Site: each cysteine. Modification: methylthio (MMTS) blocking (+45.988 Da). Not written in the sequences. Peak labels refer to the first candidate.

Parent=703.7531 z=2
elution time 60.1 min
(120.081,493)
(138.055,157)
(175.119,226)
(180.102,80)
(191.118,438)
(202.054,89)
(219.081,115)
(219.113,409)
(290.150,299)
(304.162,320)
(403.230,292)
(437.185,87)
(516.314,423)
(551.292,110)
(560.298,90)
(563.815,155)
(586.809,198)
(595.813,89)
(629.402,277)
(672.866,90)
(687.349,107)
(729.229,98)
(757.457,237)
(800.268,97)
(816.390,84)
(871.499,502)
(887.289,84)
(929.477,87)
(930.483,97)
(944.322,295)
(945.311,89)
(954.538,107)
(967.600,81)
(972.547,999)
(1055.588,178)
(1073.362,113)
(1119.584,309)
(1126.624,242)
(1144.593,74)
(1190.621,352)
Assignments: 120.081 imm F | 175.119 y1 | 729.229 y5 | 800.268 y6 | 944.322 y8 | 1073.362 y9
Proposed peptides:
1) EGFEGSACQCQR (confidence 99%)
PTMs: only the fixed ones | Chemical formula: C53H83N17O20S4 | Calculated mass: 1405.4883 Da | Error: +2.4 ppm | Intensity explained: 15% | Bond coverage: 5 of 11 | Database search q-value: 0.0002 | Protein match: Integrin beta (Itgb2, A0A9K3Y824) | Taxon: Rattus norvegicus | Residues the ladder does not order: E1-F3, G5-S6, C8-Q11

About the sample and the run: The biological material was derived from Rattus norvegicus. Sample conditions: strain: BXH6 recombinant inbred; material: liver; genotype: Tuft1 nonsense mutant. The enzyme used for digestion was trypsin. MS/MS on Orbitrap Exploris 480, fragmentation by HCD.